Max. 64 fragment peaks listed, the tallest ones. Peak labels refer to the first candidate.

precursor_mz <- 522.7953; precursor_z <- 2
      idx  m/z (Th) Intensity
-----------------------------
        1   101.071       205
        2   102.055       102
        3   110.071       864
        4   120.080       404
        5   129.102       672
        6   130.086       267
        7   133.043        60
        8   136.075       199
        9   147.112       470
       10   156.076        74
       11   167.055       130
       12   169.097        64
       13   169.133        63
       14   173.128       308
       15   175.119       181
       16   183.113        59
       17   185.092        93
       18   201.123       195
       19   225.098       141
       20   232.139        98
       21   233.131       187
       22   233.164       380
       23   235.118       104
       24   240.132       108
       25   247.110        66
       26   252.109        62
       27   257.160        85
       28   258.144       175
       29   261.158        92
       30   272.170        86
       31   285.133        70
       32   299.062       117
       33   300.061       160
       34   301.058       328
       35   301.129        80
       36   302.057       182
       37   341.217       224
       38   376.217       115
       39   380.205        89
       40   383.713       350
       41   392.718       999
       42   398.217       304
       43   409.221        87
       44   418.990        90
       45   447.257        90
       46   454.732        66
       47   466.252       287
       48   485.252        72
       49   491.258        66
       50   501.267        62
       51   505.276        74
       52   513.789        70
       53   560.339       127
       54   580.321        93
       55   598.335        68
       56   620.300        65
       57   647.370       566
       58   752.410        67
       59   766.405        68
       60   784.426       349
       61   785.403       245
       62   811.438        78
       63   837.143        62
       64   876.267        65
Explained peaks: 147.112 (y1), 376.217 (y3), 447.257 (y4), 560.339 (y5), 647.370 (y6), 784.426 (y7), 392.718 (y7 2+), 466.252 (y8 2+), 261.158 (b2), 398.217 (b3), 485.252 (b4), 598.335 (b5), 129.102 (y1-H2O), 130.086 (y1-NH3), 257.160 (y2-H2O), 258.144 (y2-NH3), 383.713 (y7-H2O 2+), 380.205 (b3-H2O), 580.321 (b5-H2O), 752.410 (b7-H2O), 233.164 (a2), 513.789 (precursor-H2O 2+), 173.128 (internal-SI-CO), 183.113 (internal-SI-H2O), 201.123 (internal-SI), 225.098 (internal-HS), 285.133 (internal-FH), 409.221 (internal-HSIA), 101.071 (Q immonium), 110.071 (H immonium), 120.080 (F immonium)
Best hit: LFHSIATQK
Confidence: 0.99
PTMs: none; Chemical formula: C48H77N13O13; Precursor mass error: -0.3 ppm; Matched intensity: 69%; Cleavages seen: 7 of 8; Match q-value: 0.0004; Observed mass: 1043.576 Da; Peptide ends: one end was not made by the enzyme; Residues whose order the peaks leave open: T7-Q8

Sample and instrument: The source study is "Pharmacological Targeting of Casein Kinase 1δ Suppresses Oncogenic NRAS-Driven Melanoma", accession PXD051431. Source organism: Homo sapiens. Conditions of this sample: material: cells; treatment: bait: FLAG-S-USP46; extract: tandem affinity purification (anti-FLAG then S-protein). The digestion used trypsin. MS instrument: Q Exactive | fragmentation: HCD.